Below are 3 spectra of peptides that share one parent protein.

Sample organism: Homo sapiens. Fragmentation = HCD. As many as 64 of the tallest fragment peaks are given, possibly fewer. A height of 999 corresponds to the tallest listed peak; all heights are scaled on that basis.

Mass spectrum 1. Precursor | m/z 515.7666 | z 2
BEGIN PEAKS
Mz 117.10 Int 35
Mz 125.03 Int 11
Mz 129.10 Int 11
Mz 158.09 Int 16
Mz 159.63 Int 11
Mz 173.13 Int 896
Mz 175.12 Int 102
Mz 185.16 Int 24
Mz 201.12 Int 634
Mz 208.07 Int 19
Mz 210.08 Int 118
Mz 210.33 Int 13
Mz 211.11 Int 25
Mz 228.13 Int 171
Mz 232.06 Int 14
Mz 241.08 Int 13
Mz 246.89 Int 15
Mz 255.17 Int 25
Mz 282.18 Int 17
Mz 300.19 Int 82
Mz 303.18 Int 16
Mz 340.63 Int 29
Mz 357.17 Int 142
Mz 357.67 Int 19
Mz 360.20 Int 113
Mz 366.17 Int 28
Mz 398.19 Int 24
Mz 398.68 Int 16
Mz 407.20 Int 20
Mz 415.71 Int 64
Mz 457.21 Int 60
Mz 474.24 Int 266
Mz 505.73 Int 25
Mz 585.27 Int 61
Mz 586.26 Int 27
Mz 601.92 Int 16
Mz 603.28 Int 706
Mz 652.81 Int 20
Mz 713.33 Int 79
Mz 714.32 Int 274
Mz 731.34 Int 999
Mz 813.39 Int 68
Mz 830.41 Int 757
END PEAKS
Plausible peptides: {"SLVQENGQR": "99%"}
Peak annotations:
175.12  y1+
303.18  y2+
360.20  y3+
474.24  y4+
603.28  y5+
731.34  y6+
366.17  y6++
830.41  y7+
415.71  y7++
201.12  b2+
300.19  b3+
158.09  y1-NH3+
457.21  y4-NH3+
585.27  y5-H2O+
586.26  y5-NH3+
713.33  y6-H2O+
714.32  y6-NH3+
357.17  y6-H2O++
357.67  y6-NH3++
813.39  y7-NH3+
407.20  y7-NH3++
282.18  b3-H2O+
173.13  a2+
228.13  int VQ

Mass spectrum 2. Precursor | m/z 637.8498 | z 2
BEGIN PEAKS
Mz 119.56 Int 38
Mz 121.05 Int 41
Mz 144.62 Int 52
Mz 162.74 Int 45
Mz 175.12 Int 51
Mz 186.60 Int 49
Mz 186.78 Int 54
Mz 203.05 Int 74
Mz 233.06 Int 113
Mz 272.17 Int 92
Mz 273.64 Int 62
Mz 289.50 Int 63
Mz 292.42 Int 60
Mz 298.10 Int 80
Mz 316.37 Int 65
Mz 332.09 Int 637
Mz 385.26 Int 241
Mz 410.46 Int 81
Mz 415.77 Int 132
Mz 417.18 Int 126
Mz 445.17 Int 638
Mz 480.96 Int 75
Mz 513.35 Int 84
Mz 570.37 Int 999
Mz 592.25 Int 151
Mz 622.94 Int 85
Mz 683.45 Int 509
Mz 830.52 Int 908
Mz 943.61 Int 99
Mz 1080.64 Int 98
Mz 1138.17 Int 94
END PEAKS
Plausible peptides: {"[+42.0106]-C[+57.0215]EIFIGKLPR": "99%"}
Peak annotations:
175.12  y1+
272.17  y2+
385.26  y3+
513.35  y4+
570.37  y5+
683.45  y6+
830.52  y7+
415.77  y7++
943.61  y8+
203.05  b1+
332.09  b2+
445.17  b3+
592.25  b4+
417.18  a3+

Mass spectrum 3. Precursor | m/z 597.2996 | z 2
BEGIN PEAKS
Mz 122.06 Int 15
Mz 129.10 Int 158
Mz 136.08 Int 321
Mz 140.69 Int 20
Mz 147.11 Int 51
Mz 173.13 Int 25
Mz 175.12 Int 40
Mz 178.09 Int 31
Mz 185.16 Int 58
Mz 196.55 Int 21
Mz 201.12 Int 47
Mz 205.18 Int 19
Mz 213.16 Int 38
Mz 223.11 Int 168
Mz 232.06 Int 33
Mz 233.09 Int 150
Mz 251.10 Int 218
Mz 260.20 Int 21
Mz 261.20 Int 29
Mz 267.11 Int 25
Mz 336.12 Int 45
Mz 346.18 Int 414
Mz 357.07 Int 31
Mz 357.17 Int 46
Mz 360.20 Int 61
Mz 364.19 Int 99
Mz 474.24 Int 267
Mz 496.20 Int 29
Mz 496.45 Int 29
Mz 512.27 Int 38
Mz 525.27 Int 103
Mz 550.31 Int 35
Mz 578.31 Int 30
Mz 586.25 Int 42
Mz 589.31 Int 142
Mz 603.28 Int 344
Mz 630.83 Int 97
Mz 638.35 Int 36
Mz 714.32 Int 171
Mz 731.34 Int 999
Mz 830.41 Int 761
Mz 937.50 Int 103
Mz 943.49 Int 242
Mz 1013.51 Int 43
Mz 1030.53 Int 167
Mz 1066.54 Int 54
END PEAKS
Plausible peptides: {"YSLVQENGQR": "99%"}
Peak annotations:
175.12  y1+
360.20  y3+
474.24  y4+
603.28  y5+
731.34  y6+
830.41  y7+
943.49  y8+
1030.53  y9+
251.10  b2+
364.19  b3+
714.32  y6-NH3+
357.17  y6-H2O++
1013.51  y9-NH3+
233.09  b2-H2O+
346.18  b3-H2O+
223.11  a2+
173.13  int SL-CO
185.16  int LV-CO
201.12  int SL
213.16  int LV
136.08  Y immonium

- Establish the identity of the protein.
  APOBEC1 complementation factor (A1CF, Q9NQ94).

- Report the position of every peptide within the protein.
  YSLVQENGQR (29-38), SLVQENGQR (30-38), CEIFIGKLPR (56-65).

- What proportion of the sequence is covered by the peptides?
  Sequence coverage: 20/594 residues, 3%.